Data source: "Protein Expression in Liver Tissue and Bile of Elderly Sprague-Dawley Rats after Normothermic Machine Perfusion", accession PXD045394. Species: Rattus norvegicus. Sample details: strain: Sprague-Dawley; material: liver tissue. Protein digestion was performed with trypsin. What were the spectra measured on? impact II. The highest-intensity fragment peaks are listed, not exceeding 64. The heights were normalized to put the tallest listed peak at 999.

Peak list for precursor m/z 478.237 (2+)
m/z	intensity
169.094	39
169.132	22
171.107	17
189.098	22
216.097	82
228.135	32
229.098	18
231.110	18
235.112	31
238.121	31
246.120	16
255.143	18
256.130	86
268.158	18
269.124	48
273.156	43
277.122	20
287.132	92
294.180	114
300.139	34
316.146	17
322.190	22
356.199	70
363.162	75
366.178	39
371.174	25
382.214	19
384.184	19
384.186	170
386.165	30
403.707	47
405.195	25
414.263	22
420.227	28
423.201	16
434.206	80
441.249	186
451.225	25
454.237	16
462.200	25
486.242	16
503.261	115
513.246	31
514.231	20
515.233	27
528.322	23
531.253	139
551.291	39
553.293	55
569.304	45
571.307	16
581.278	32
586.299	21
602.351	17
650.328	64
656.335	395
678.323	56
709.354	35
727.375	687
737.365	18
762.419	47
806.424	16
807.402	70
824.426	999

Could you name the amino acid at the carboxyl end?
K, lysine.

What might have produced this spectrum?
MPASQFFK (secure, 99%)

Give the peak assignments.
int. SQ 216.097
b2 229.098
int. PAS 256.130
int. ASQ-H2O 269.124
int. ASQ 287.132
y2 294.180
b3 300.139
int. PASQ 384.186
y7-H2O++ 403.707
int. QFF 423.201
y3 441.249
b5 515.233
int. PASQF 531.253
y4 569.304
y5 656.335
int. PASQFF 678.323
y6-H2O 709.354
y6 727.375
y7-H2O 806.424
y7-NH3 807.402
y7 824.426

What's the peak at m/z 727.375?
Ion: y6. m/z: 727.375. Corresponds to the last 6 residues (ASQFFK), charge 1+.

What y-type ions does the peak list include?
y2, y3, y4, y5, y6 and y7.

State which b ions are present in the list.
b2, b3 and b5.

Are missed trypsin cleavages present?
Zero missed sites.